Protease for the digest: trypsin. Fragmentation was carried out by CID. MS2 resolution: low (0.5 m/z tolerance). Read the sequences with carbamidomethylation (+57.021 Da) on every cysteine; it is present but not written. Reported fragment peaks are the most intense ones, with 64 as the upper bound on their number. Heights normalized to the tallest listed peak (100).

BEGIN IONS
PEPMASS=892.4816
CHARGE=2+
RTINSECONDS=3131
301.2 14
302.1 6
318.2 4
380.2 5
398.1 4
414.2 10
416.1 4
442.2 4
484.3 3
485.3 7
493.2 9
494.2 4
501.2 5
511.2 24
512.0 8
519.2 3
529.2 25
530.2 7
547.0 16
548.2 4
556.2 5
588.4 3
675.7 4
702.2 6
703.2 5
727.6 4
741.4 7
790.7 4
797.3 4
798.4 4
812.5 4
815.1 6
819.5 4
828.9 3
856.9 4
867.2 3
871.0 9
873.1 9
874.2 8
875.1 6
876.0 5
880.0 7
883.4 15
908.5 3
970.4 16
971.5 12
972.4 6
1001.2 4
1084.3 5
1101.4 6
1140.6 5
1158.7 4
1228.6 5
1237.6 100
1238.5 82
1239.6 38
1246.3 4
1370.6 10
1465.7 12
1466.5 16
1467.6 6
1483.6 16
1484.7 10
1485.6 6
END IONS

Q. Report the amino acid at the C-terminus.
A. Lysine, written K.

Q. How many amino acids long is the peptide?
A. A total of 20 residues.

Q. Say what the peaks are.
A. 301.2 y3, 414.2 y4, 416.1 b5-H2O, 442.2 y10 2+, 485.3 y5, 519.2 a6, 529.2 b6-H2O, 530.2 b6-H2O iso1, 547.0 b6, 548.2 b6 iso1, 556.2 y6, 741.4 y8, 812.5 y9, 970.4 y11, 971.5 y11 iso1, 1228.6 b14, 1237.6 y14, 1238.5 y14 iso1, 1370.6 b16, 1465.7 b17-H2O, 1466.5 b17-NH3, 1467.6 b17-NH3 iso1, 1483.6 b17, 1484.7 b17 iso1

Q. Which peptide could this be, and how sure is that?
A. STASSIPGLSAANAAALPGK
Certainty: 99%
Alternatives: -

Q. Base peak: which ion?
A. The signal at m/z 1237.6 is annotated y14: the last 14 residues (PGLSAANAAALPGK), charge 1+.